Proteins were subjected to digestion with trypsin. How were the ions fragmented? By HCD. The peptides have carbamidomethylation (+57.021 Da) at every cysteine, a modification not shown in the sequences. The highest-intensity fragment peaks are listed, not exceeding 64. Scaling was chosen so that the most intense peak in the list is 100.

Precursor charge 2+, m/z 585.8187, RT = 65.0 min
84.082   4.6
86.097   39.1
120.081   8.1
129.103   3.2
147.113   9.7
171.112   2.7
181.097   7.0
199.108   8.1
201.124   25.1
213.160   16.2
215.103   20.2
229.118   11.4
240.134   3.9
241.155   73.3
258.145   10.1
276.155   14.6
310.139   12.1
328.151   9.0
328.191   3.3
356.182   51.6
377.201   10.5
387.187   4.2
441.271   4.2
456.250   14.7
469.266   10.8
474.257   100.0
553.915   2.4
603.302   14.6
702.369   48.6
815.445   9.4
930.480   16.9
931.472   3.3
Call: (+27.99)-LVDIVEPTEK [90%]
Modified residues: formylation on the N-terminus
Elemental formula: C52H87N11O19
Calculated monoisotopic mass: 1169.6180 Da
Precursor error: +4.2 ppm
Bond coverage: 8 of 9
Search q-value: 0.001
Measured neutral mass: 1169.623 Da
Order not fixed by the main ion series: L1-V2
Matched peaks: Imm-K-NH3 (84.08); Imm-L/I (86.10); y1-H2O (129.10); y1 (147.11); internal-PT-CO (171.11); internal-PT-H2O (181.10); internal-PT (199.11); internal-DI-CO (201.12); a2 (213.16); internal-VD (215.10); internal-DI (229.12); b2 (241.16); y2-H2O (258.15); y2 (276.16); internal-EPT-H2O (310.14); internal-EPT (328.15); a3 (328.19); b3 (356.18); y3 (377.20); a4 (441.27); y4-H2O (456.25); b4 (469.27); y4 (474.26); y5 (603.30); y6 (702.37); y7 (815.45); y8 (930.48)